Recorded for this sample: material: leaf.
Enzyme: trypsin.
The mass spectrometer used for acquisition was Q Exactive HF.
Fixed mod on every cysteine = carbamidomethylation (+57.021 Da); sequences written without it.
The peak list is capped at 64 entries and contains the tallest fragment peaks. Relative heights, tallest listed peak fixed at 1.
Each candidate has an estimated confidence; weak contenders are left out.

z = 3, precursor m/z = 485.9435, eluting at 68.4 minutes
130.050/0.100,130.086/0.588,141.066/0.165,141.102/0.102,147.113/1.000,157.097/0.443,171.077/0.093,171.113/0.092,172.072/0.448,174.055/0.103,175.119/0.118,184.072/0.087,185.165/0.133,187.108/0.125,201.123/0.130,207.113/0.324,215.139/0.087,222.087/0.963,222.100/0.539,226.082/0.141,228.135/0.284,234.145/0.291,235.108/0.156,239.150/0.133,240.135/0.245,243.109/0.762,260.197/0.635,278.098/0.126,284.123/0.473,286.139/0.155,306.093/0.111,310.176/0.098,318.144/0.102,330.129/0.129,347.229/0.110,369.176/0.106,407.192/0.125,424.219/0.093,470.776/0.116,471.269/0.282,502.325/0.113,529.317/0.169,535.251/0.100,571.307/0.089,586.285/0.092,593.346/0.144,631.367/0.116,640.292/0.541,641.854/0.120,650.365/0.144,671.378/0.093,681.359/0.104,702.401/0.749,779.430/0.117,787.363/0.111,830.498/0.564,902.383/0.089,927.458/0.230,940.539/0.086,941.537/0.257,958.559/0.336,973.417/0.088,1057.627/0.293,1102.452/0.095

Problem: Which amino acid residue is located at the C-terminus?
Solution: Residue: lysine (K).

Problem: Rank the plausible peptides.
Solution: GVNGAVQKAEEILK, 0.99

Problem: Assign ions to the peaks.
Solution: 130.086 = y1-NH3; 147.113 = y1; 157.097 = b2; 171.113 = AV internal; 172.072 = NG internal; 228.135 = VQ internal; 243.109 = NGA internal; 260.197 = y2; 330.129 = AEE internal; 470.776 = y8-H2O++; 471.269 = y8-NH3++; 502.325 = y4; 529.317 = y9++; 593.346 = y11++; 631.367 = y5; 641.854 = y12-NH3++; 650.365 = y12++; 702.401 = y6; 830.498 = y7; 940.539 = y8-H2O; 941.537 = y8-NH3; 958.559 = y8; 1057.627 = y9

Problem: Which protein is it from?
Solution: Cysteine synthase (KK1_032004, A0A151RV53), residues 181 to 194.